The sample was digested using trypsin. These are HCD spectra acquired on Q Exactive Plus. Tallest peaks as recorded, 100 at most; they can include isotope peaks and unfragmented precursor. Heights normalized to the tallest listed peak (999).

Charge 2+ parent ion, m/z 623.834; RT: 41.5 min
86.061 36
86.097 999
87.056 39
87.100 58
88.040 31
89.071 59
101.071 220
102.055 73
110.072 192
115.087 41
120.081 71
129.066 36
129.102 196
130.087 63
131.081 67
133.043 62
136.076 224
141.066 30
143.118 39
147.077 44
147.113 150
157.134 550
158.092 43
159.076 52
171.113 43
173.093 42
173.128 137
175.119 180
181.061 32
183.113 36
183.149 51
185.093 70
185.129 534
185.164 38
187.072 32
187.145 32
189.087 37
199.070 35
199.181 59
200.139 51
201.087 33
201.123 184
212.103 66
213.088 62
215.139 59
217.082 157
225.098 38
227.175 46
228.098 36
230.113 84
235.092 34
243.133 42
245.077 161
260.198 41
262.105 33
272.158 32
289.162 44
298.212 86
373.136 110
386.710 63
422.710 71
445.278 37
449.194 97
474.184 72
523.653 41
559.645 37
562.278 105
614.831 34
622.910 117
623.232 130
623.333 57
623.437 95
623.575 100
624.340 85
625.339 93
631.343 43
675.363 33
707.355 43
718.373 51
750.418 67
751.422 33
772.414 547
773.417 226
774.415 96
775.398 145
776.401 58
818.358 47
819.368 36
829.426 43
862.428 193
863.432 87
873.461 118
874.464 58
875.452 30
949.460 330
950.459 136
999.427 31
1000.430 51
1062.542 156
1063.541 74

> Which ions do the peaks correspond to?
- 147.113: y1
- 260.198: y2
- 445.278: y4
- 631.343: y6
- 718.373: y7
- 775.398: y8
- 862.428: y9
- 949.460: y10
- 1062.542: y11
- 185.129: b2
- 298.212: b3
- 129.102: y1-H2O
- 130.087: y1-NH3
- 422.710: y9-H2O^2+
- 157.134: a2
- 614.831: parent-H2O^2+
- 86.097: imm. L/I
- 87.056: imm. N
- 102.055: imm. E
- 87.100: imm. L/I iso1
- 776.401: y8 iso1
- 863.432: y9 iso1
- 950.459: y10 iso1
- 1063.541: y11 iso1

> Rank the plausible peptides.
AILSSGSGENALK
ID confidence: firm, 99%